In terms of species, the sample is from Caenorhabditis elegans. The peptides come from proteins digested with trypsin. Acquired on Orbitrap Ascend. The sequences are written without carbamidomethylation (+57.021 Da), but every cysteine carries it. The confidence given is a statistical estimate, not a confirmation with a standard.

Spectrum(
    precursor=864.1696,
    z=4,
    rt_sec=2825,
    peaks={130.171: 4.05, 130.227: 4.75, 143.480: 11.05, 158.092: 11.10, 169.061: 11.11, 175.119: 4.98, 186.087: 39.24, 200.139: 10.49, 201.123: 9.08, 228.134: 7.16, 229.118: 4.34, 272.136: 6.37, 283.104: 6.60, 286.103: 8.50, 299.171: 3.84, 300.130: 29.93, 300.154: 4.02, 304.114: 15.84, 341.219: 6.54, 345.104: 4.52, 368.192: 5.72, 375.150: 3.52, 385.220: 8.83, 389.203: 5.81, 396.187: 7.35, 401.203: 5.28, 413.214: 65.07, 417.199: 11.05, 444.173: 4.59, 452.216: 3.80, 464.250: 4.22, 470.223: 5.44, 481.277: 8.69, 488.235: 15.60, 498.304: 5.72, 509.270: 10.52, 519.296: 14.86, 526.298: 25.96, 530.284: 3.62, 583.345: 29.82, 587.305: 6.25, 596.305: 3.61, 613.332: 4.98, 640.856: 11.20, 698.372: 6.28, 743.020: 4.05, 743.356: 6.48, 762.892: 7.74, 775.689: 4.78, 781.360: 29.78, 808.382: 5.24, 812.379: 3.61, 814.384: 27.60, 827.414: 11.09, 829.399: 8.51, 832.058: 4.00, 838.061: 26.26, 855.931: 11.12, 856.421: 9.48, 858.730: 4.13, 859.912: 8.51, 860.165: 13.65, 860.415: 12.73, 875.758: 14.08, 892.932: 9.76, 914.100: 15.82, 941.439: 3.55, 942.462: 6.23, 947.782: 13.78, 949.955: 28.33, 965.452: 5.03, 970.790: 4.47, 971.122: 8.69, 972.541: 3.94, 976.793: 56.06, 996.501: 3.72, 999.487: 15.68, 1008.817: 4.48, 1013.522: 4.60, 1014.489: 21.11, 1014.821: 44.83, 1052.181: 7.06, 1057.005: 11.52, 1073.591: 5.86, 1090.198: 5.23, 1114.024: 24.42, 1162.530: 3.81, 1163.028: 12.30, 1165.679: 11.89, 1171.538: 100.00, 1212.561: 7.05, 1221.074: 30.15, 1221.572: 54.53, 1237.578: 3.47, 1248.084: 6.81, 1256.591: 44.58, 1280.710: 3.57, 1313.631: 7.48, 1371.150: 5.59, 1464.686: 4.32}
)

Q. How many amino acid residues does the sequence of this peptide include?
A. 32 amino acid residues.

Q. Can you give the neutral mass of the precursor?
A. The neutral mass is 3452.649 Da, from (m/z − 1.00728) × 4.

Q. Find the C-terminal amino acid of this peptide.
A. Arginine [R].

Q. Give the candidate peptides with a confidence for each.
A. NANLISTDIAVDNDVNMEEDDKPGPSRPATVR (99%)

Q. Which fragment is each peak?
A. {"158.092": "a2", "169.061": "b2-NH3", "175.119": "y1", "186.087": "b2", "200.139": "int(NL-CO)", "201.123": "int(IS)", "228.134": "int(NL)", "229.118": "int(DI)", "272.136": "a3", "283.104": "b3-NH3", "286.103": "int(STD-H2O)", "299.171": "int(ANL)", "300.130": "b3", "300.154": "int(DIA)", "304.114": "int(STD)", "341.219": "int(NLI)", "345.104": "int(DND)", "385.220": "y7-NH3^2", "396.187": "b4-NH3", "401.203": "int(TDIA)", "413.214": "b4", "417.199": "int(ISTD)", "444.173": "int(VDND)", "498.304": "a5", "509.270": "b5-NH3", "519.296": "y10^2", "526.298": "b5", "583.345": "y11^2", "596.305": "b6-NH3", "613.332": "b6", "640.856": "y12^2", "698.372": "y13^2", "743.020": "y20^3", "743.356": "y20^3 13C", "762.892": "y14^2", "781.360": "y21^3", "812.379": "b8-NH3", "814.384": "y22^3", "827.414": "y15^2", "829.399": "b8", "838.061": "y23^3", "859.912": "p-NH3^4", "860.165": "p-NH3^4 13C", "860.415": "p-NH3^4 13C2", "875.758": "y24^3", "892.932": "y16^2", "914.100": "y25^3", "941.439": "y17-NH3^2", "947.782": "y26^3", "949.955": "y17^2", "971.122": "b27^3", "976.793": "y27^3", "996.501": "b10-NH3", "999.487": "y18^2", "1013.522": "b10", "1014.489": "y28^3", "1014.821": "y28^3 13C", "1052.181": "y29^3", "1057.005": "y19^2", "1090.198": "y30^3", "1114.024": "y20^2", "1162.530": "y21-H2O^2", "1163.028": "y21-NH3^2", "1165.679": "y11", "1171.538": "y21^2", "1212.561": "y22-NH3^2", "1221.074": "y22^2", "1221.572": "y22^2 13C", "1248.084": "y23-NH3^2", "1256.591": "y23^2", "1280.710": "y12", "1464.686": "y27^2"}

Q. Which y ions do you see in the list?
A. y1, y10, y11, y12, y13, y14, y15, y16, y17, y18, y19, y20, y21, y22, y23, y24, y25, y26, y27, y28, y29 and y30.

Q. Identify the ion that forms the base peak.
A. The ion at m/z 1171.538 is y21^2, corresponding to the last 21 residues (DNDVNMEEDDKPGPSRPATVR), charge 2+.

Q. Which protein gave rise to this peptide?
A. Condensin complex subunit capg-1 (capg-1, G5EFJ4), residues 1055 to 1086.